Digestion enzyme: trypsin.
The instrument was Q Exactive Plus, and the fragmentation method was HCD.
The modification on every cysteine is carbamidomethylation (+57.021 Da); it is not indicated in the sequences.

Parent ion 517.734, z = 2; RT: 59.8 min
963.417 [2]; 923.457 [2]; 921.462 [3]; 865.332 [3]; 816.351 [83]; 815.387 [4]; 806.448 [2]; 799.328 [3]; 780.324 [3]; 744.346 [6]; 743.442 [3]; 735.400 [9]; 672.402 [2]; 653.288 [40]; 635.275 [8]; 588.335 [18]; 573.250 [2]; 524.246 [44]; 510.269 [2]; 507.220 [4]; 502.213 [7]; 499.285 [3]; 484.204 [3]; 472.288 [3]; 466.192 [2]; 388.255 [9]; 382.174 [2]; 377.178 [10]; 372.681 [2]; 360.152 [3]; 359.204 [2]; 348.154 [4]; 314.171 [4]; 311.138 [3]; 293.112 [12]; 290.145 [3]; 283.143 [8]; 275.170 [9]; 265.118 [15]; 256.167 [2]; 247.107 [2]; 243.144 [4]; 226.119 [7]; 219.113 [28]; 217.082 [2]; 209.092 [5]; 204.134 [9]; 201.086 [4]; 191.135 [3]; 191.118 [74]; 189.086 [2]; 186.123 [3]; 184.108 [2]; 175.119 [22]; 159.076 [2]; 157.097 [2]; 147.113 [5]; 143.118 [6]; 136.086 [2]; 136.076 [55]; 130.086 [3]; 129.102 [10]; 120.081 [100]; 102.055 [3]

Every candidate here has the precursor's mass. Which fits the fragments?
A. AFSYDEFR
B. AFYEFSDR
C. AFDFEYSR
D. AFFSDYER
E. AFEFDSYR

Candidate B. Series b and y, matched ions: 4 for A, 9 for B, 4 for C, 4 for D and 5 for E.

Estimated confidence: 99%
Ion assignments: 102.055 (imm. E), 120.081 (imm. F), 136.076 (imm. Y), 175.119 (y1+), 191.118 (a2+), 219.113 (b2+), 265.118 (int. YE-CO), 283.143 (int. FY-CO), 290.145 (y2+), 293.112 (int. YE), 311.138 (int. FY), 360.152 (y3-NH3+), 377.178 (y3+), 382.174 (b3+), 507.220 (y4-NH3+), 524.246 (y4+), 635.275 (y5-H2O+), 653.288 (y5+), 799.328 (y6-NH3+), 816.351 (y6+), 963.417 (y7+)